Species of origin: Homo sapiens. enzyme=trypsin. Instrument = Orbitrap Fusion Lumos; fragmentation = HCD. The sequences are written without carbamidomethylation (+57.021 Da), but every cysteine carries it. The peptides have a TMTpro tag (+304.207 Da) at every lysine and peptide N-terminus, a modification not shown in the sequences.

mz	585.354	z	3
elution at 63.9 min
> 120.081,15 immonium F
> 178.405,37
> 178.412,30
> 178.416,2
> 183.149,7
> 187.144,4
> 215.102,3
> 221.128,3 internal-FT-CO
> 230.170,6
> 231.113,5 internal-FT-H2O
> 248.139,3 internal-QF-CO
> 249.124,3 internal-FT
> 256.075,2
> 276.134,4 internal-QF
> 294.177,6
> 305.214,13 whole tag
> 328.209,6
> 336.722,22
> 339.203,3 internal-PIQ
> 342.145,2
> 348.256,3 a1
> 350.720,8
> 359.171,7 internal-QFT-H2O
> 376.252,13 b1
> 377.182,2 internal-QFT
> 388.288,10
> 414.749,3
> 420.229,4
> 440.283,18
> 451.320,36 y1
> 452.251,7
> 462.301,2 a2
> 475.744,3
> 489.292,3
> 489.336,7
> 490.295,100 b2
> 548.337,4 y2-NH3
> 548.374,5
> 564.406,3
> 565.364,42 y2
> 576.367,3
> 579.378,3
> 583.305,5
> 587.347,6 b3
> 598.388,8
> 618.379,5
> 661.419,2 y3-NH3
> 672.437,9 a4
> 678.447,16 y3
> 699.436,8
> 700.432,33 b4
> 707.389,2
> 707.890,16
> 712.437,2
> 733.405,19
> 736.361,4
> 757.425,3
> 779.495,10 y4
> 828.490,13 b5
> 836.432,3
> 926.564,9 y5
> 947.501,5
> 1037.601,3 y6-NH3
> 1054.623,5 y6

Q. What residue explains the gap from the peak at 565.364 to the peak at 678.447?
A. Peak-to-peak difference 113.083; matches leucine or isoleucine (L/I), residue mass 113.084.

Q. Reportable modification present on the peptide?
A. Modifications to report: none.

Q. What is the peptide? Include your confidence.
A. ANPIQFTLNK
Confidence: 0.99

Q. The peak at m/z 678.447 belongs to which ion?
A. Ion y3 is the peak at m/z 678.447: the last 3 residues (LNK), charge 1+.

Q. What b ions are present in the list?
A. b1, b2, b3, b4 and b5.

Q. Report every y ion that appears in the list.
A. y1, y2, y3, y4, y5 and y6.